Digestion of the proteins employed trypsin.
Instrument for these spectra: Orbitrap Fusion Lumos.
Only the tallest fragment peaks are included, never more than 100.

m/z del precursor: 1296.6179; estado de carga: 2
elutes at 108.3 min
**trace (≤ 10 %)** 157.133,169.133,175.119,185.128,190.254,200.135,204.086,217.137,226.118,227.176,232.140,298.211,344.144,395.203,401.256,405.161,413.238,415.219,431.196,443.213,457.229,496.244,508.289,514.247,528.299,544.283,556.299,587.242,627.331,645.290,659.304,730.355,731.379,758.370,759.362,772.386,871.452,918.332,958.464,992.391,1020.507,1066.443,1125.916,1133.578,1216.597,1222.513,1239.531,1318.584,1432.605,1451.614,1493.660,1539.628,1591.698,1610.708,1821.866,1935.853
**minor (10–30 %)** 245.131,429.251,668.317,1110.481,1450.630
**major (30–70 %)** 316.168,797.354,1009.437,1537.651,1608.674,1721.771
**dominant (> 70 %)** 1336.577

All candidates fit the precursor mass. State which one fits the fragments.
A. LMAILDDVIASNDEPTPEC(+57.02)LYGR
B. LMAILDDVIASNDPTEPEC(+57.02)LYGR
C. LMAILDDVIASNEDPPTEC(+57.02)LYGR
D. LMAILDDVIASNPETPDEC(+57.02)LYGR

The answer is D, LMAILDDVIASNPETPDEC(+57.02)LYGR. Matching the b and y ions to the spectrum gives 17 for A, 17 for B, 17 for C and 20 for D.

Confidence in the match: 0.99
Assignments: int AI-CO = 157.133, y1+ = 175.119, int AI = 185.128, a2+ = 217.137, int IL = 227.176, y2+ = 232.140, b2+ = 245.131, int AIL = 298.211, b3+ = 316.168, int LDD = 344.144, y3+ = 395.203, a4+ = 401.256, int AILD = 413.238, b4+ = 429.251, int LDDV = 443.213, int ILDD = 457.229, y4+ = 508.289, y5+ = 668.317, b7+ = 772.386, y6+ = 797.354, b8+ = 871.452, y8+ = 1009.437, y9+ = 1110.481, y10-NH3+ = 1222.513, y10+ = 1239.531, y11-H2O+ = 1318.584, y11+ = 1336.577, y12-H2O+ = 1432.605, y12+ = 1450.630, y13+ = 1537.651, y14+ = 1608.674, y15+ = 1721.771, y17+ = 1935.853